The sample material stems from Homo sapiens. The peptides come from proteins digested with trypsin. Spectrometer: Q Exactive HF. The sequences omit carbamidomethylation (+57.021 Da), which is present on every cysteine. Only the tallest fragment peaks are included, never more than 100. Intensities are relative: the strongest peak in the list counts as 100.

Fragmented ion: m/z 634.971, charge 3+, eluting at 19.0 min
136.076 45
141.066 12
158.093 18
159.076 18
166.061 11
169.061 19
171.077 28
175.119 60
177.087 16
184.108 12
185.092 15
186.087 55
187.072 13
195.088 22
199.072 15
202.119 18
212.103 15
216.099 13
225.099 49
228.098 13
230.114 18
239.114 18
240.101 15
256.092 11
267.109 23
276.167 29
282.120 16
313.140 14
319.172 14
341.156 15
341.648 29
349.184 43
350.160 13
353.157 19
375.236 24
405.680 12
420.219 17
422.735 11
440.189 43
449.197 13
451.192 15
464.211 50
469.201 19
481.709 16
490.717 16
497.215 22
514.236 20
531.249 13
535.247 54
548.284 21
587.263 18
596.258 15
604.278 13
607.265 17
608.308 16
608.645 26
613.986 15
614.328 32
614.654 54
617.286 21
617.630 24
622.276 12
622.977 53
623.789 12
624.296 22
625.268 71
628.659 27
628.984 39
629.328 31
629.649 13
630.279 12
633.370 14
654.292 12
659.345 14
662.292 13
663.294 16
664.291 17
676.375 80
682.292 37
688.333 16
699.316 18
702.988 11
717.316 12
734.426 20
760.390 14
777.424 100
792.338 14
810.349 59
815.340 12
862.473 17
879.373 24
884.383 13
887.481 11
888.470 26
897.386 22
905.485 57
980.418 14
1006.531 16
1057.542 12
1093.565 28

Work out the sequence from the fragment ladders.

Neutral mass 1901.891 Da (precursor m/z 634.971, 3+).

The y series goes from the C-terminus, and its starting value is water plus a proton (19.018):
y1 175.119: +156.101 = R
y2 276.167: +101.048 = T
y3 375.236: +99.069 = V
y? 676.375: +301.139 = an unassigned stretch
y? 777.424: +101.049 = T
y? 905.485: +128.061 = Q
y? 1006.531: +101.046 = T
y? 1093.565: +87.034 = S
How far from the last y ion to MH+? 809.33 = an unassigned stretch

Stepping through the b ions from the N-terminus, beginning from a proton (1.007):
b2 225.099: +224.092 = a gap consistent with H + S
b3 353.157: +128.058 = Q
b4 440.189: +87.032 = S
b5 497.215: +57.026 = G
b6 625.268: +128.053 = Q
b7 682.292: +57.024 = G
b8 810.349: +128.057 = Q
b9 897.386: +87.037 = S

Partial sequence: {224.092}QSGQGQSTQT{301.139}VTR.

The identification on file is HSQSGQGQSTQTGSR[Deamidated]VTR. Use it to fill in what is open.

HS weighs 224.091, for the gap of 224.092.
GSR[Deamidated] weighs 301.139, for the gap of 301.139.
Peptide mass: 1901.894 Da (calculated).

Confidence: high
Annotated peaks:
175.119	y1
276.167	y2
375.236	y3
676.375	y6
777.424	y7
905.485	y8
1006.531	y9
1093.565	y10
225.099	b2
353.157	b3
440.189	b4
497.215	b5
625.268	b6
313.140	b6^2+
682.292	b7
341.648	b7^2+
810.349	b8
405.680	b8^2+
897.386	b9
449.197	b9^2+
158.093	y1-17
659.345	y6-17
760.390	y7-17
887.481	y8-18
240.101	b5-18^2+
607.265	b6-18
664.291	b7-18
792.338	b8-18
879.373	b9-18
980.418	b10-18
490.717	b10-18^2+
141.066	int. TG-18
159.076	int. TG
186.087	int. GQ
202.119	int. TQ-28
212.103	int. TQ-18
216.099	int. SQ
230.114	int. TQ